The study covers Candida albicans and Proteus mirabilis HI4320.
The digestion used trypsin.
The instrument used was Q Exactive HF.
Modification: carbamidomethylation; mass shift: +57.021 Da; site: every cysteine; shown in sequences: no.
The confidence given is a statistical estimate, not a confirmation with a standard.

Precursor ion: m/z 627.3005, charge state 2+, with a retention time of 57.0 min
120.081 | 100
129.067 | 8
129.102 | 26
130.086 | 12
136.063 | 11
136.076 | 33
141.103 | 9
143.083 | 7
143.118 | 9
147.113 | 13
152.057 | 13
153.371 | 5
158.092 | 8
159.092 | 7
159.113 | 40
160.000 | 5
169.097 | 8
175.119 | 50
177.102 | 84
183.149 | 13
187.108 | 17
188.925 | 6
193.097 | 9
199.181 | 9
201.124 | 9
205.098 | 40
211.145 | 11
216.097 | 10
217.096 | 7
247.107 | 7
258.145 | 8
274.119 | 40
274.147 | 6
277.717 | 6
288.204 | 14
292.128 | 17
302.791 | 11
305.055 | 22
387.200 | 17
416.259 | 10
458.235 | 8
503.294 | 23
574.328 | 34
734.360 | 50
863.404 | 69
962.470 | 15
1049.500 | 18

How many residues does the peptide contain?
Number of residues: 11.

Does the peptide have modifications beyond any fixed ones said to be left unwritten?
Negative.

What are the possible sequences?
GFSVECASQLR
Probability: 99%
Also possible: none close

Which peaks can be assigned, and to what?
| m/z | ion |
|---|---|
| 120.08 | imm(F) |
| 177.10 | a2 |
| 863.40 | y7 |
| 734.36 | y6 |
| 175.12 | y1 |
| 159.11 | internal SV-CO |
| 274.12 | b3-H2O |
| 205.10 | b2 |
| 574.33 | y5 |
| 503.29 | y4 |
| 1049.50 | y9 |
| 292.13 | b3 |
| 187.11 | internal SV |
| 962.47 | y8 |
| 288.20 | y2 |
| 216.10 | internal SQ |
| 416.26 | y3 |
| 169.10 | internal SV-H2O |
| 158.09 | y1-NH3 |

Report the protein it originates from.
Acetolactate synthase, catabolic (budB, B4EVP3, Proteus mirabilis), residues 512 to 522.

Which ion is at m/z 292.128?
The m/z 292.128 peak is b3, meaning the first 3 residues (GFS), charge 1+.

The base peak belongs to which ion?
mz=120.081; ion=imm(F); description=the immonium ion of phenylalanine